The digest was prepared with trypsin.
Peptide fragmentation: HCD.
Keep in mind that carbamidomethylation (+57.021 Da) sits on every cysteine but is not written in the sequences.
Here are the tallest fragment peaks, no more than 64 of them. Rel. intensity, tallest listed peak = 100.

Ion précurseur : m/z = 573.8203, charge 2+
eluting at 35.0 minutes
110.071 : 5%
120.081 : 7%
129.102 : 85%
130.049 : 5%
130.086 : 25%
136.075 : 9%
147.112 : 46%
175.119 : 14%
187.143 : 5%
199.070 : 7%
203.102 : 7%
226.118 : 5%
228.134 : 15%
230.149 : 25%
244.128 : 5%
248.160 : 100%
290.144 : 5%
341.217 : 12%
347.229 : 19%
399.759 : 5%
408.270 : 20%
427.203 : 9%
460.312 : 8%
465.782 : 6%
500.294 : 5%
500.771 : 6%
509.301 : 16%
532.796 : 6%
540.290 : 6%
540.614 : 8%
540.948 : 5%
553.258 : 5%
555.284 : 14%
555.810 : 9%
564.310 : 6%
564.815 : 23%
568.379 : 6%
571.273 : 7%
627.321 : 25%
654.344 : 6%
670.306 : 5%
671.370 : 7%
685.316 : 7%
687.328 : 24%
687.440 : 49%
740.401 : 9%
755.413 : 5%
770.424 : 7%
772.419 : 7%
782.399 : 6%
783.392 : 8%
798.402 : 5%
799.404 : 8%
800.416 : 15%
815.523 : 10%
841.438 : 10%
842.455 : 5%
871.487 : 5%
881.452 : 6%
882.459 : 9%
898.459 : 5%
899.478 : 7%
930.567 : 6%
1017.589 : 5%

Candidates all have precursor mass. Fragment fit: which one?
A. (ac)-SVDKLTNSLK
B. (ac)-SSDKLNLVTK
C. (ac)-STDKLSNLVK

Pick B, (ac)-SSDKLNLVTK.

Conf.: 0.99
Peak annotations:
| m/z | ion |
|---|---|
| 147.112 | y1 |
| 248.160 | y2 |
| 347.229 | y3 |
| 460.312 | y4 |
| 687.440 | y6 |
| 815.523 | y7 |
| 408.270 | y7^2 |
| 930.567 | y8 |
| 465.782 | y8^2 |
| 1017.589 | y9 |
| 509.301 | y9^2 |
| 130.049 | b1 |
| 687.328 | b6 |
| 800.416 | b7 |
| 899.478 | b8 |
| 500.771 | b9^2 |
| 129.102 | y1-18 |
| 130.086 | y1-17 |
| 230.149 | y2-18 |
| 399.759 | y7-17^2 |
| 500.294 | y9-18^2 |
| 199.070 | b2-18 |
| 555.284 | b5-18 |
| 670.306 | b6-17 |
| 782.399 | b7-18 |
| 783.392 | b7-17 |
| 882.459 | b8-17 |
| 772.419 | a7 |
| 871.487 | a8 |
| 564.815 | prec-18^2 |
| 228.134 | internal LN |
| 244.128 | internal DK |
| 341.217 | internal LNL |